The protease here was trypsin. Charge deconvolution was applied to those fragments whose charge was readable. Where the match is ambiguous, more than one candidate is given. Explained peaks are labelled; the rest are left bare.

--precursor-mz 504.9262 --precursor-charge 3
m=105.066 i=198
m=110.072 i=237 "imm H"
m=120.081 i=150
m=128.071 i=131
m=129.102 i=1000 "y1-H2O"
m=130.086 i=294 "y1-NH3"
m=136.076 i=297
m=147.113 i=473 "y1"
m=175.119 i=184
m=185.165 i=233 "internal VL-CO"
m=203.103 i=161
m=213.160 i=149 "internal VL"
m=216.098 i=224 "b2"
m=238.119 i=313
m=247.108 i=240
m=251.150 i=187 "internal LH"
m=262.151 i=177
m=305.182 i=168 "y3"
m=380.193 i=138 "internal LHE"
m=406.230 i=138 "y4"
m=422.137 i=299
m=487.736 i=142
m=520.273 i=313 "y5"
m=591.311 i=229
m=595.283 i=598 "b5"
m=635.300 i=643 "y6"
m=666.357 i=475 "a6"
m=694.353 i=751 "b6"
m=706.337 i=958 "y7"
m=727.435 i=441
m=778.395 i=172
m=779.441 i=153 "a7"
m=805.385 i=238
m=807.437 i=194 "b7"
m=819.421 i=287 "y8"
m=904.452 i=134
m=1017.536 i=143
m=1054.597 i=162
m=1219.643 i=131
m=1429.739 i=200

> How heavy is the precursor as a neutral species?
Take the m/z, subtract 1.00728, multiply what remains by 3, and you get 1511.757 Da.

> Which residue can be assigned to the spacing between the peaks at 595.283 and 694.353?
The gap is 99.070, which matches valine (V), residue mass 99.068.

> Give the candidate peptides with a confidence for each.
#1 SQLHEVLADNTSAK, probability 99%

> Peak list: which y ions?
y1, y3, y4, y5, y6, y7 and y8.

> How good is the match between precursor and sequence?
Compared with the calculated m/z (504.9266), the error amounts to -0.8 ppm.

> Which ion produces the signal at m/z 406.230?
You are looking at y4 at m/z 406.230, which corresponds to the last 4 residues (TSAK), charge 1+.